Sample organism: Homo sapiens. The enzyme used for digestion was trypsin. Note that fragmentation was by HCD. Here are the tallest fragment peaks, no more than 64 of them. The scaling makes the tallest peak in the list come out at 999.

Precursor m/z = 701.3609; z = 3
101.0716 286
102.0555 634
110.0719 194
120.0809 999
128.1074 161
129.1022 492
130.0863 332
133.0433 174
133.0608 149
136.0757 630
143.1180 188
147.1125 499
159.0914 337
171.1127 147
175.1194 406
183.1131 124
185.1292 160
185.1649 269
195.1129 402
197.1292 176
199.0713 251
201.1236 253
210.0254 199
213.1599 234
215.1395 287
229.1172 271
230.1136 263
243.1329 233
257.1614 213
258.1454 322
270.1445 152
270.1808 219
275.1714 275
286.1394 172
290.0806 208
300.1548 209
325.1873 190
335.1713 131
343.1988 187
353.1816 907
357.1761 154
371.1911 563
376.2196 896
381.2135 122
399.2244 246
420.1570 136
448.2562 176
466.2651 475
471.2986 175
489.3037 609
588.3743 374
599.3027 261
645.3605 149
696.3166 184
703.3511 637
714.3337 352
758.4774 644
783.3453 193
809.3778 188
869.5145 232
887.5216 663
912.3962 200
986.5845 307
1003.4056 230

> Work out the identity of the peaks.
ion	m/z
y1 +K	147.1125
y2 +Q	275.1714
y3 +T	376.2196
y4 +L	489.3037
y5 +V	588.3743
y7 +GL	758.4774
y8 +E	887.5216
y9 +V	986.5845
b3 +(+42.01)-LGG	270.1445
b4 +T	371.1911
b6 +ID	599.3027
b7 +D	714.3337
b9 +C(+57.02)E	1003.4056
y1-H2O	129.1022
y1-NH3	130.0863
y2-H2O	257.1614
y2-NH3	258.1454
y4-H2O	471.2986
y8-H2O	869.5145
b2-H2O	195.1129
b4-H2O	353.1816
b5-H2O	466.2651
b7-H2O	696.3166
a1	128.1074
a2	185.1292
a4	343.1988
int(GL-CO)	143.1180
int(GL)	171.1127
int(LV-CO)	185.1649
int(TI-H2O)	197.1292
int(ID-CO)	201.1236
int(LV)	213.1599
int(TI)	215.1395
int(ID)	229.1172
int(TQ)	230.1136
int(EL)	243.1329
int(GLV)	270.1808
int(VEG)	286.1394
int(C(+57.02)E)	290.0806
int(EGL)	300.1548
int(LVEG)	399.2244
imm(Q)	101.0716
imm(E)	102.0555
imm(C(cam))	133.0433

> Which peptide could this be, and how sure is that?
(+42.01)-LGGTIDDC(+57.02)ELVEGLVLTQK
Confidence in the match: high, 99%

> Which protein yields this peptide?
T-complex protein 1 subunit delta (CCT4, P50991), residues 214 to 232.